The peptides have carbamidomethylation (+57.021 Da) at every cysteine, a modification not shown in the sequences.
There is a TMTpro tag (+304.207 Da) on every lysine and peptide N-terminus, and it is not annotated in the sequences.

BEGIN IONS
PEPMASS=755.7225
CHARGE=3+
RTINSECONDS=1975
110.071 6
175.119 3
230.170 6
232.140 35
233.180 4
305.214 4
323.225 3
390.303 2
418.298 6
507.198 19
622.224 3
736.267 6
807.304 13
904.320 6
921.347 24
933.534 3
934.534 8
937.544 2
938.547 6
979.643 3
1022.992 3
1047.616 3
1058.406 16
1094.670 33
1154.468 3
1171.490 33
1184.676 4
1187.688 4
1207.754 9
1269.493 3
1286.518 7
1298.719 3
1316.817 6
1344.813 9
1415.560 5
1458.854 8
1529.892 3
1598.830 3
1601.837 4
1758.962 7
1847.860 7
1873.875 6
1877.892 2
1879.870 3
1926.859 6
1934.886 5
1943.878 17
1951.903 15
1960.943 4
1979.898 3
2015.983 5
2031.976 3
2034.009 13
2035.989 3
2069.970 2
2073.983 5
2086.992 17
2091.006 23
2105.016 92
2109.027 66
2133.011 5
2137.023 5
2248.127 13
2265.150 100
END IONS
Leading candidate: LKEDLHNANDCDGR, probability 0.99
Modified residues: only the fixed ones
Calculated monoisotopic mass: 2264.1465 Da
Error: -0.4 ppm
Share of listed intensity explained: 52%
Species: Rattus norvegicus
Measured neutral mass: 2264.146 Da
Ion assignments:
2265.150	precursor
232.140	y(2)
1094.670	b(4)
1171.490	y(10)
921.347	y(8)
507.198	y(4)
1058.406	y(9)
807.304	y(7)
2034.009	b(12)
1207.754	b(5)
1344.813	b(6)
1458.854	b(7)
1758.962	b(10)
1286.518	y(11)
1847.860	y(13)
1316.817	a(6)
736.267	y(6)
110.071	immonium H
904.320	y(8)-NH3
418.298	b(1)
1415.560	y(12)
305.214	intact tag
175.119	y(1)
622.224	y(5)
979.643	b(3)
1529.892	b(8)
1154.468	y(10)-NH3
1269.493	y(11)-NH3
390.303	a(1)

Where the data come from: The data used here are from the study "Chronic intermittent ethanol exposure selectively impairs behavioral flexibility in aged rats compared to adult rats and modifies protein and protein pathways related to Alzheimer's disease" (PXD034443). The sample derives from Rattus norvegicus. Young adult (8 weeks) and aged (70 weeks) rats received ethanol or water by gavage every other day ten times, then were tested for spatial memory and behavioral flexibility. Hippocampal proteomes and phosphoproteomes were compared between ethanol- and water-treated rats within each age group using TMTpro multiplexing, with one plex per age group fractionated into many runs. Recorded for this sample: material: hippocampus; time: aged (70 weeks old at start); tmt mix: ethanol gavage and water gavage rats; fraction: 24. Peptides were generated by digestion with trypsin. Data acquired on Q Exactive HF.